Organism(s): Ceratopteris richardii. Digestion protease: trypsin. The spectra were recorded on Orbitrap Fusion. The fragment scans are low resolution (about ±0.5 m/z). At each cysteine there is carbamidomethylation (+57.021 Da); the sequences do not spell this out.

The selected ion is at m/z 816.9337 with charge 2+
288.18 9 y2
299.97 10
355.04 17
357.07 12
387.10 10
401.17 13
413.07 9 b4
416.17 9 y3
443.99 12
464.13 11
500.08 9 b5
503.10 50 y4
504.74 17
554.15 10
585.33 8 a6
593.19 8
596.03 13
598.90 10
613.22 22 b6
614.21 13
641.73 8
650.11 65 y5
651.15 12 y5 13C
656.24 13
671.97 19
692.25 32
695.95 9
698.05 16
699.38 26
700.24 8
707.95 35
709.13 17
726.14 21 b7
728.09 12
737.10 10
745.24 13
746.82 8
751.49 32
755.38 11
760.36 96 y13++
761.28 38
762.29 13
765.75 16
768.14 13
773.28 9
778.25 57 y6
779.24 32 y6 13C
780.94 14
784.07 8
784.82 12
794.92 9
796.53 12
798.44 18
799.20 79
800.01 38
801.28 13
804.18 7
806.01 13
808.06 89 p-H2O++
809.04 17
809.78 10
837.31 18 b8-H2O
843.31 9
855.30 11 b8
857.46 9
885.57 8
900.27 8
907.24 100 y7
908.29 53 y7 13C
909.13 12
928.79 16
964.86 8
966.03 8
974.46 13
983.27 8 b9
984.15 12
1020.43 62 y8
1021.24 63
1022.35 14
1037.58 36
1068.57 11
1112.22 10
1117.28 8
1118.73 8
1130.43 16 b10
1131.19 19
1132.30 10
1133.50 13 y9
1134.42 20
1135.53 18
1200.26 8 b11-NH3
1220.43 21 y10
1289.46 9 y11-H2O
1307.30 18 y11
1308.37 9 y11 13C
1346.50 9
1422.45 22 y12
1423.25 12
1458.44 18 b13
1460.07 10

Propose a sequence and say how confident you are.
LPDSSLLEQFSQLR - 99%

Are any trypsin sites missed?
No site was missed.

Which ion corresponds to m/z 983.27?
The peak at m/z 983.27 belongs to b9, i.e. the first 9 residues (LPDSSLLEQ), charge 1+.